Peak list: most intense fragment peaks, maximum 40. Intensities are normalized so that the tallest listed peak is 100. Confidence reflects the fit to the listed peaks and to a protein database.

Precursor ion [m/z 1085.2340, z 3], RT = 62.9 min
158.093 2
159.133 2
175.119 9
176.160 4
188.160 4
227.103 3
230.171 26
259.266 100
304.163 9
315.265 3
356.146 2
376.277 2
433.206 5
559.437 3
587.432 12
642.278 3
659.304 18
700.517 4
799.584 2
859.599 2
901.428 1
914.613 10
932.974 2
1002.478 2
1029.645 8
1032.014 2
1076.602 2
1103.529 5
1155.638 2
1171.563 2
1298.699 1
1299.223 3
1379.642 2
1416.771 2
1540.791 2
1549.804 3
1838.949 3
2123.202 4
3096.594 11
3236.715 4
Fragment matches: {"y1-NH3": 158.09, "y1": 175.12, "intact tag": 230.17, "y2": 304.16, "int(EPE)": 356.15, "y3": 433.21, "a1": 559.44, "b1": 587.43, "y5-NH3": 642.28, "y5": 659.30, "b2": 700.52, "b3": 799.58, "y7": 901.43, "b4": 914.61, "y8": 1002.48, "b5": 1029.65, "y9": 1103.53, "y11": 1379.64, "b8": 1416.77}
Match: [+229.1629]-K[+229.1629]IVDDEEETK[+229.1629]FETTLEPEEER (secure)
Formula: C133[13C]12H232N29[15N]3O51
Matched intensity: 44%
Bond coverage: 14 of 20
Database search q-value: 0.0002
Source protein: Uncharacterized protein YtxO (ytxO, P46916)
Location: 74-94
Species: Bacillus subtilis

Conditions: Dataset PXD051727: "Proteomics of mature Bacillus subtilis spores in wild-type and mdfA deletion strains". The specimen is from Bacillus subtilis PY79. Sample conditions: strain: PY79; material: mature spores; extract: high pH reversed-phase peptide fraction; fraction: 1. The peptides result from digestion with trypsin. MS used: Orbitrap Fusion.